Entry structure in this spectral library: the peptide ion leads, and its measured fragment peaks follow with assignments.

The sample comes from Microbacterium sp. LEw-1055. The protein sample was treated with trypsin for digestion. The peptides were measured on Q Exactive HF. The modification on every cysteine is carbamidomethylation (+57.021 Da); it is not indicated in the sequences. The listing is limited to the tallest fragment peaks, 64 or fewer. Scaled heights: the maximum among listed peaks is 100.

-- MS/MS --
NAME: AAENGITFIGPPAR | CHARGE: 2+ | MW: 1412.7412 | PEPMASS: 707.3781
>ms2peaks
102.06 [15.7] [immonium E]; 115.09 [33.3] [a2]; 120.08 [5.2] [immonium F]; 127.09 [4.8] [int GP-CO];
143.08 [43.8] [b2]; 155.08 [5.6] [int GP]; 172.07 [5.7] [int NG]; 175.12 [25.2] [y1];
213.73 [6.3]; 226.08 [7.1] [int EN-H2O]; 228.28 [5.2]; 244.09 [5.1] [int EN];
272.13 [4.9] [b3]; 283.10 [8.5] [int ENG-H2O]; 285.16 [5.0] [int NGI]; 301.11 [7.2] [int ENG];
423.23 [8.3] [y4-NH3]; 426.16 [5.9] [b5-NH3]; 440.26 [26.2] [y4]; 443.19 [5.6] [b5];
480.26 [8.2] [y5-NH3]; 497.28 [73.8] [y5]; 610.37 [25.6] [y6]; 757.43 [25.0] [y7];
758.44 [7.0]; 858.31 [5.7]; 858.48 [100.0] [y8]; 971.57 [6.6] [y9];
1028.58 [24.0] [y10]; 1142.63 [16.8] [y11]
Est. probability: 99%